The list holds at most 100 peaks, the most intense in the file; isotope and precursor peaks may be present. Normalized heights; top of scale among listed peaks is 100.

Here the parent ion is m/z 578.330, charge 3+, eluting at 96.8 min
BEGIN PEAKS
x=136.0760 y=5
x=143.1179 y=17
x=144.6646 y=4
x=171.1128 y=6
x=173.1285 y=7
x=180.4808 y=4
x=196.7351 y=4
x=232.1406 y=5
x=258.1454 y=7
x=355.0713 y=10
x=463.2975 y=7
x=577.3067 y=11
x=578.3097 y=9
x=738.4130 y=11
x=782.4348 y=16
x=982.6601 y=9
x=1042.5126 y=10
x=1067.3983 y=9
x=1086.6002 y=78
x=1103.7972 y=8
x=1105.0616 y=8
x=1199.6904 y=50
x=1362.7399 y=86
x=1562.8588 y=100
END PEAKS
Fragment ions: 232.1406 is y2 +GR, 1086.6002 is y11, 1199.6904 is y12 +L, 1362.7399 is y13 +Y, 738.4130 is y14(2+) +L, 1562.8588 is y15 +S, 171.1128 is b2 +AV, 258.1454 is b3 +S, 143.1179 is a2, 136.0760 is immonium Y
Proposed peptide: AVSLYLGAVAATVREGR
Match confidence: highly likely
Other contenders: nothing close
PTMs: none | Molecular formula: C76H129N23O23 | Share of listed intensity explained: 76% | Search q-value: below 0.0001 | Neutral mass: 1731.968 Da

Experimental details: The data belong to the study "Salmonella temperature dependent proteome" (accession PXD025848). Sample origin: Salmonella enterica subsp. enterica serovar Typhimurium str. 14028S. The sample: strain: 14028s (NCTC 12023); genotype: wild type; material: whole cell lysate; treatment: growth temperature 20 °C; medium: LB medium. Enzyme: trypsin. Acquisition was done on Q Exactive.